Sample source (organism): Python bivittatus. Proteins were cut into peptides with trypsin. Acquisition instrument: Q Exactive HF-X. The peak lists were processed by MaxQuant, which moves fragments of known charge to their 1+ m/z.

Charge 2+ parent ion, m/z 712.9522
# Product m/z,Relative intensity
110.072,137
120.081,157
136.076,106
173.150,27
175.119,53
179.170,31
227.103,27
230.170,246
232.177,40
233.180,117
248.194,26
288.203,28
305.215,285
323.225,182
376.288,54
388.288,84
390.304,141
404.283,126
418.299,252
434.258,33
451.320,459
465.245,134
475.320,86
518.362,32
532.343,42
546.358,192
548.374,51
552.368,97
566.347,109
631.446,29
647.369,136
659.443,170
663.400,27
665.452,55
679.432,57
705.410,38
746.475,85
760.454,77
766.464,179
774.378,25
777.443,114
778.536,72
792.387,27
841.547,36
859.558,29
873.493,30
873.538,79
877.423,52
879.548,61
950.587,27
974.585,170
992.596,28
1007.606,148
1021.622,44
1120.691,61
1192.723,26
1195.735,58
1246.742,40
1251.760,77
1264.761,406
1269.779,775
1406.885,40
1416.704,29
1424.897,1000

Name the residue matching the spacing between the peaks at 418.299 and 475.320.
The gap amounts to 57.021; the matching residue is glycine (G) at residue mass 57.021.

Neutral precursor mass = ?
1423.890 Da, where the mass equals 2 times (m/z − 1.00728).

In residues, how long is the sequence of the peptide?
Peptide length = 8 residues.

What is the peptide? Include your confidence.
[+304.2071]-IGAISLDK[+304.2071]
Reliability: 0.99

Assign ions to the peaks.
305.22 is intact tag, 390.30 is a1, 418.30 is b1, 451.32 is y1, 475.32 is b2, 518.36 is a3, 546.36 is b3, 566.35 is y2, 631.45 is a4, 659.44 is b4, 679.43 is y3, 746.48 is b5, 766.46 is y4, 841.55 is b6-H2O, 859.56 is b6, 879.55 is y5, 950.59 is y6, 974.59 is b7, 1007.61 is y7, 1424.90 is precursor

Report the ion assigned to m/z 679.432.
m/z 679.432 represents y3, namely the last 3 residues (LDK), charge 1+.

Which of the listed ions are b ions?
b1, b2, b3, b4, b5, b6 and b7.